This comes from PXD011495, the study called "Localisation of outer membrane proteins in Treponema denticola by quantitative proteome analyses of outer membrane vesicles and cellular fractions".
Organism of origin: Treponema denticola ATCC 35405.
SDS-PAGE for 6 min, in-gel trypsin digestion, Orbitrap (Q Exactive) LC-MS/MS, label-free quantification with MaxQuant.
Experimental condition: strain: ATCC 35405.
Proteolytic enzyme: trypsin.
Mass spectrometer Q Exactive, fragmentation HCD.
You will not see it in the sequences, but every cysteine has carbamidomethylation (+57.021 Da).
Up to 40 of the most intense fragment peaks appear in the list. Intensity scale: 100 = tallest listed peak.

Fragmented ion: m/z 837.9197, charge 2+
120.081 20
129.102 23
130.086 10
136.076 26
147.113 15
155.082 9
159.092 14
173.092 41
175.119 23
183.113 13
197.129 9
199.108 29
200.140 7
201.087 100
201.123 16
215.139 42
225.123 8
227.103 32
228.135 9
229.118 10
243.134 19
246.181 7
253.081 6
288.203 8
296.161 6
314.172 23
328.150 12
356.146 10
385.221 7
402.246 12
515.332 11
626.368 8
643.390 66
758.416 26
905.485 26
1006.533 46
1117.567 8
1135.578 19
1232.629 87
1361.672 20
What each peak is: no ion series assigned
Possible peptides: unknown